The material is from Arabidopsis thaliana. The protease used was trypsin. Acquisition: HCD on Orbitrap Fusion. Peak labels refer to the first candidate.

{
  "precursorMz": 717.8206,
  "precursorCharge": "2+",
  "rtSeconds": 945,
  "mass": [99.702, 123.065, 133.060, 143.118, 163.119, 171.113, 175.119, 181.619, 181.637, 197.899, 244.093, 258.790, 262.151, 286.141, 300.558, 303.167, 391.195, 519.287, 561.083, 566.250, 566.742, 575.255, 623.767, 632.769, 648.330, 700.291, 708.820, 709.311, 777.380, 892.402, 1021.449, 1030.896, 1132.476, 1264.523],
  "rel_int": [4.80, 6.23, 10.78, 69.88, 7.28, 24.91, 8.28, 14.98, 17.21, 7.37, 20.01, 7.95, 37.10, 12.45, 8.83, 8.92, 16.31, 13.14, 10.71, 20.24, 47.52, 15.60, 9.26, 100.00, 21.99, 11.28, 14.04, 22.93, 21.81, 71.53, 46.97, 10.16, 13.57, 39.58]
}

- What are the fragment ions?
  175.119: y1 +R
262.151: y2 +S
391.195: y3 +E
519.287: y4 +K
648.330: y5 +E
777.380: y6 +E
892.402: y7 +D
1021.449: y8 +E
575.255: y9^2 +Q
1264.523: y10 +D
632.769: y10^2
171.113: b2 +GI
286.141: b3 +D
1132.476: y9-17
566.250: y9-18^2
566.742: y9-17^2
623.767: y10-18^2
143.118: a2
708.820: p-18^2
709.311: p-17^2
244.093: int(DQ)

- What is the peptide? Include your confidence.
  GIDQEDEEKESR (confidence 0.99)

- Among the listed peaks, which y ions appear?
  y1, y2, y3, y4, y5, y6, y7, y8, y9 and y10.

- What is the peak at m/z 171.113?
  The ion observed at m/z 171.113 is b2. It represents the first 2 residues (GI), charge 1+.